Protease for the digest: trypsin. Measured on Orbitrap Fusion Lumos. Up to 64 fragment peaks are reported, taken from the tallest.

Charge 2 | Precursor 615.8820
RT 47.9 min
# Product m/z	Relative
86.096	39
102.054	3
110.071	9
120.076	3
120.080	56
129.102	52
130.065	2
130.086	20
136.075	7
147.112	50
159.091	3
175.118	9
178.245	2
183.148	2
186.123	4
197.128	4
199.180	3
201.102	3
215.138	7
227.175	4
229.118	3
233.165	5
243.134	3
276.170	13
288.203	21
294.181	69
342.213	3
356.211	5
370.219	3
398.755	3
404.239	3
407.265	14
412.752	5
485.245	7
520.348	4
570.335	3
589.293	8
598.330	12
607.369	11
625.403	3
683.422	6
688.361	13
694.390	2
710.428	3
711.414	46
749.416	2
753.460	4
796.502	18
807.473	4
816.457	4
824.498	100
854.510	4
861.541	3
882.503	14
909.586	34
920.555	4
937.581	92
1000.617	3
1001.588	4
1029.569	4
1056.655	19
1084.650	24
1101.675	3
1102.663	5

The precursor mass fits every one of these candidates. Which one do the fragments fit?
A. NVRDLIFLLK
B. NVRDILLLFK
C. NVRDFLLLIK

Choose B, NVRDILLLFK.

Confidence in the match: almost certain
Fragment assignments:
* 147.112 = y1
* 294.181 = y2
* 407.265 = y3
* 520.348 = y4
* 861.541 = y7
* 370.219 = b3
* 485.245 = b4
* 598.330 = b5
* 711.414 = b6
* 356.211 = b6^2
* 824.498 = b7
* 412.752 = b7^2
* 937.581 = b8
* 1084.650 = b9
* 129.102 = y1-H2O
* 130.086 = y1-NH3
* 276.170 = y2-H2O
* 1000.617 = y8-NH3
* 694.390 = b6-NH3
* 807.473 = b7-NH3
* 404.239 = b7-NH3^2
* 920.555 = b8-NH3
* 186.123 = a2
* 570.335 = a5
* 683.422 = a6
* 796.502 = a7
* 909.586 = a8
* 1056.655 = a9
* 607.369 = p-NH3^2
* 199.180 = internal IL-CO
* 227.175 = internal IL
* 229.118 = internal DI
* 86.096 = immonium L/I
* 120.080 = immonium F